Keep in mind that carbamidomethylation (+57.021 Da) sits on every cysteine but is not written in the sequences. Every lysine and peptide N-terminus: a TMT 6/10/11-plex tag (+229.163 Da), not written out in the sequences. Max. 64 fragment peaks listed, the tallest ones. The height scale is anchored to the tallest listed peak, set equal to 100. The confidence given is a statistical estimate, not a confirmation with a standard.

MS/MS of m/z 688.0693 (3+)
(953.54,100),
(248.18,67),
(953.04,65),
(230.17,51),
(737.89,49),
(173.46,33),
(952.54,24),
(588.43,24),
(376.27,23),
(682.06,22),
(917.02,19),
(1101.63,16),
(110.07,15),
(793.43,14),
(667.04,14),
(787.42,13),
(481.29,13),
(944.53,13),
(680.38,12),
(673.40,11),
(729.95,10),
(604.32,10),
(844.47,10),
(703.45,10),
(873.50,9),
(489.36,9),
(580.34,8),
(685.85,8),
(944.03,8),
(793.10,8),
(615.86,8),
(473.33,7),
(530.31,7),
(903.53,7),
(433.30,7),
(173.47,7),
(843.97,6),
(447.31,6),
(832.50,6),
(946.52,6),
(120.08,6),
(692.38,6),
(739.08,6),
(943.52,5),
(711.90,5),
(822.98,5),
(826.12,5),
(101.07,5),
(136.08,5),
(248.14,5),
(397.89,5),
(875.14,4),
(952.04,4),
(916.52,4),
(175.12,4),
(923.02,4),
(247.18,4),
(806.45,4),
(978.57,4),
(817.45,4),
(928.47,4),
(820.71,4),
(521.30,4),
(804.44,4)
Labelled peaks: y1 = 376.27; y2 = 489.36; y3 = 588.43; y4 = 703.45; y5 = 832.50; y6 = 903.53; y8 = 1101.63; y9++ = 729.95; y11++ = 822.98; y12++ = 873.50; b4 = 604.32; b5++ = 481.29; b7++ = 580.34; b8++ = 615.86; b9++ = 680.38; b10++ = 737.89; b11++ = 787.42; b12++ = 843.97; p-H2O+++ = 682.06; cleaved tag = 230.17; b12++ iso1 = 844.47
Peptide call: STGEKPTAEDVIK
Confidence in the match: 99%
Alternatives: n/a
Chemical formula: C82[13C]12H159N18[15N]3O29 | Precursor mass error: -3.2 ppm | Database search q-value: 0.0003 | Protein's organism: Chaetomium thermophilum | Precursor neutral mass: 2061.186 Da

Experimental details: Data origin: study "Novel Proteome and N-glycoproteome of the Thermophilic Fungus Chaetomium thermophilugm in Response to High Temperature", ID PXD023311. The specimen is from Thermochaetoides thermophila. Sample conditions: strain: CGMCC 3.17990; material: mycelium; medium: CCM medium; time: 3 days growth; temperature: 30, 50 and 55 °C mixed in one TMT set; fraction: 13. The protease used was trypsin. Spectra from Q Exactive Plus, fragmentation method HCD.